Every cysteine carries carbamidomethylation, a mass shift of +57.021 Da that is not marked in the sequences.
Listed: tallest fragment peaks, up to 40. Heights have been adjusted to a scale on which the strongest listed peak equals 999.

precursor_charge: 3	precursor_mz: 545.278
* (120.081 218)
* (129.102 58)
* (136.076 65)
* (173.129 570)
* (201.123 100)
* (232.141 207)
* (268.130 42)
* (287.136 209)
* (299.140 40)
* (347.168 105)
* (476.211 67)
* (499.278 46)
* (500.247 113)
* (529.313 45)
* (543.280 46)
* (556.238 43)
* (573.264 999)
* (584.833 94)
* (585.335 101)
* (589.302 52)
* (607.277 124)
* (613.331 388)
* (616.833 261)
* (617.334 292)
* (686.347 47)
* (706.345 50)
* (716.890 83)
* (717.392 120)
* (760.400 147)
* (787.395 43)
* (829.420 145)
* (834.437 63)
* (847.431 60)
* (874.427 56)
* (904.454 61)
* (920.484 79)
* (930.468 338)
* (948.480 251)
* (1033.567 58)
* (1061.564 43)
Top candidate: RVDELFSTIPEDGR (prob. 99%)
Mods: none
Molecular formula: C70H112N20O25
Matched intensity: 63%
Bonds covered: 9 of 13
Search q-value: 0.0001
Protein match: NAD(P)-binding domain-containing protein (KIW84_075688, A0A9D4ZZT6)
Location: 343-356
Order not shown by the fragments: R1-E4, G13-R14
Peak annotations:
  120.081 b2-17^2
  232.141 y2
  287.136 y5^2
  347.168 y3
  476.211 y4
  500.247 b4
  556.238 y5-17
  573.264 y5
  585.335 a5
  613.331 b5
  686.347 y6
  760.400 b6
  787.395 y7
  829.420 b7-18
  847.431 b7
  874.427 y8
  920.484 a8
  930.468 b8-18
  948.480 b8
  1033.567 a9
  1061.564 b9

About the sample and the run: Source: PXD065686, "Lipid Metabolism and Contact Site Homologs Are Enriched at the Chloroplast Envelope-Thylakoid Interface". The analysed material came from Lathyrus oleraceus. Sample conditions: material: chloroplast membrane fraction; extract: sucrose gradient membrane fraction, in-gel tryptic digest. The digesting enzyme was trypsin. Note that the instrument was Orbitrap Eclipse.